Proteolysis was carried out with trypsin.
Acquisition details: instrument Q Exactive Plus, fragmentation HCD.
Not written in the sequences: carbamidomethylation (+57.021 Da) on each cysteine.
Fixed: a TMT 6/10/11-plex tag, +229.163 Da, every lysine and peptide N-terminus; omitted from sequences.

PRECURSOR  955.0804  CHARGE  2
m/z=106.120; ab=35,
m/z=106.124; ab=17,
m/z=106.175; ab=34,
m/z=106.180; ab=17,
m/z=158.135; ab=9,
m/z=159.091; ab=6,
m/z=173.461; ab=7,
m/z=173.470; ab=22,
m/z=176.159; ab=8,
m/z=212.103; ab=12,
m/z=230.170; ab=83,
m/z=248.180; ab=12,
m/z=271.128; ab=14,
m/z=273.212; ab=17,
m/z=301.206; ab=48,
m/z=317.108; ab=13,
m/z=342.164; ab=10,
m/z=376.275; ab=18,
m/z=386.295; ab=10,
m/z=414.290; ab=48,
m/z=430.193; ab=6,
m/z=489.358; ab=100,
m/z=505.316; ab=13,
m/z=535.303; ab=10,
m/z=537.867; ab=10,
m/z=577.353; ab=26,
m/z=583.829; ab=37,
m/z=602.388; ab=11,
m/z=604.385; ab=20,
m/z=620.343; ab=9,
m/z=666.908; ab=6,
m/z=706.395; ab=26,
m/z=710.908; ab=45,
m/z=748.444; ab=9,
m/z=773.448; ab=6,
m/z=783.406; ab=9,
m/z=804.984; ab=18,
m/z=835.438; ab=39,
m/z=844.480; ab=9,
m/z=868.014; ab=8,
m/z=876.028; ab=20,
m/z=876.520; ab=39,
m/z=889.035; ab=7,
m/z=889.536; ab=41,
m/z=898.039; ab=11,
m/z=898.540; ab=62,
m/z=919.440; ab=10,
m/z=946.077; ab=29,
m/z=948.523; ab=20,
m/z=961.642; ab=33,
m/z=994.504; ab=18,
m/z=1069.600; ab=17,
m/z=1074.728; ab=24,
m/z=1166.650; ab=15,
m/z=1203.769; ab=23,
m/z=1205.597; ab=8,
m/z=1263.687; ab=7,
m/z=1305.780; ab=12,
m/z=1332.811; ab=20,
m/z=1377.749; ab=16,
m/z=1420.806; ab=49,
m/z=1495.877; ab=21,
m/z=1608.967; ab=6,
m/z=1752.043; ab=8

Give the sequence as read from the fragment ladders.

The 2+ precursor at m/z 955.0804 corresponds to a neutral mass of 1908.146 Da.

Starting from water plus a proton (19.018), the y series reads from the C-terminus:
y2 489.358: +470.340 = possibly K(+229.16) + L/I (order not shown)
y3 604.385: +115.027 = D
y4 961.642: +357.257 = K(+229.16)
y5 1074.728: +113.086 = L/I
y6 1203.769: +129.041 = E
y7 1332.811: +129.042 = E
y8 1495.877: +163.066 = Y
y9 1608.967: +113.090 = L/I
MH+ exceeds the last y ion by 300.19, corresponding to A with the terminal +229.16

Beginning at a proton (1.007), read the b ions from the N-terminus:
b1 301.206: +300.199 = A with the terminal +229.16
b2 414.290: +113.084 = L/I
b3 577.353: +163.063 = Y
b4 706.395: +129.042 = E
b5 835.438: +129.043 = E
b6 948.523: +113.085 = L/I
b7 1305.780: +357.257 = K(+229.16)
b8 1420.806: +115.026 = D
MH+ less water exceeds the last b ion by 470.34, corresponding to possibly K(+229.16) + L/I (order not shown)

Together the steps give ALYEELKD[470.340 Da], with each open stretch written as its mass. I and L are not distinguished.

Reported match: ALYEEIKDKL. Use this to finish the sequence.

- K[TMT6plex]L: calculated 470.342, observed 470.340
Its calculated mass is 1908.154 Da, and the precursor gives 1908.146.

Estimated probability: 0.99
Labelled peaks: 489.358 y2; 230.170 cleaved tag; 1420.806 b8; 414.290 b2; 301.206 b1; 710.908 b8^2; 889.536 b9^2; 835.438 b5; 961.642 y4; 946.077 parent-H2O^2; 577.353 b3; 706.395 b4; 1074.728 y5; 1203.769 y6; 1495.877 y8; 1332.811 y7; 948.523 b6; 604.385 y3; 804.984 y9^2; 273.212 a1; 1305.780 b7; 602.388 y6^2; 537.867 y5^2; 386.295 a2; 748.444 y8^2; 1608.967 y9; 666.908 y7^2